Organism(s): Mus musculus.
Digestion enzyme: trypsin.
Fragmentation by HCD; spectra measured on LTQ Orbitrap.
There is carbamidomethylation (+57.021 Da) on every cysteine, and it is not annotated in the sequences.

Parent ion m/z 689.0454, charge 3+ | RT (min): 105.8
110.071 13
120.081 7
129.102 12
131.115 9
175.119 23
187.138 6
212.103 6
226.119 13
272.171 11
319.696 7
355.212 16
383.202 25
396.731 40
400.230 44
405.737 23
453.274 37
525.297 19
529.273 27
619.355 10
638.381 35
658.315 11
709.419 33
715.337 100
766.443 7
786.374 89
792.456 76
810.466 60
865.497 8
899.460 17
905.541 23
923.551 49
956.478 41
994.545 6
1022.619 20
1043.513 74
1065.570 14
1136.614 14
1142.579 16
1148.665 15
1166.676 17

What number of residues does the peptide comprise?
21 residues.

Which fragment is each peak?
y6 (715.337), y7 (786.374), b9-H2O (792.456), y10 (1043.513), b9 (810.466), b10 (923.551), y3 (400.230), y9 (956.478), b7 (638.381), b8 (709.419), y4 (529.273), y3-NH3 (383.202), b10-H2O (905.541), y1 (175.119), b11 (1022.619), b6 (525.297), b13 (1166.676), y8 (899.460), y11 (1142.579), b13-H2O (1148.665), int(PQ) (226.119), y5 (658.315), b2 (187.138)

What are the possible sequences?
#1 [+32.0564]-GPPPSGIATLVSGIAGEEPQR (90%)

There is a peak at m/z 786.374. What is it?
m/z 786.374: y7, the last 7 residues (AGEEPQR), charge 1+.

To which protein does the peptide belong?
Dynactin subunit 1 (Dctn1, O08788), residues 1050 to 1070.